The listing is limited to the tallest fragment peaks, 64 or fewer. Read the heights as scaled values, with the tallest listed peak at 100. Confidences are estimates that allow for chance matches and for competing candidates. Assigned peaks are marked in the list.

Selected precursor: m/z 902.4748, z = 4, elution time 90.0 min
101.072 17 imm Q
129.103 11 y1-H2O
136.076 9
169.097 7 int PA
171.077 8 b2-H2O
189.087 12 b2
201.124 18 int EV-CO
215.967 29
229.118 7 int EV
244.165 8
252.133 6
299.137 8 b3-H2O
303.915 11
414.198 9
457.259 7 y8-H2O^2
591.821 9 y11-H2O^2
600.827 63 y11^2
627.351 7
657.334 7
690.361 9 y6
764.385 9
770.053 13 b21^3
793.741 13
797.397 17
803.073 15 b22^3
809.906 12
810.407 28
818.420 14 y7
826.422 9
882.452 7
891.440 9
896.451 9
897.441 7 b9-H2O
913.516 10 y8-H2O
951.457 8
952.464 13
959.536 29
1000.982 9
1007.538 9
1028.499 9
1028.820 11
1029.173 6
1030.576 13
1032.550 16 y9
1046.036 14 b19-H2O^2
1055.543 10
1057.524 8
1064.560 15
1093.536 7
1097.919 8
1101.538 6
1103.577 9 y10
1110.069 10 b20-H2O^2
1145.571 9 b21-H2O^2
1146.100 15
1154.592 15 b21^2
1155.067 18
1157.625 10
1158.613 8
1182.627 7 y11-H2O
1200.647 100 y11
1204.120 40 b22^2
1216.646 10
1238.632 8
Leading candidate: STQGAEEVLKTHEEQLKEAQAVPATLQELEATK
Probability: 60%
Next best: n/a

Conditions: The origin of the sample is Mus musculus. Conditions of this sample: genotype: wild type; health: healthy. Protease: trypsin. Acquisition: HCD on Q Exactive HF-X.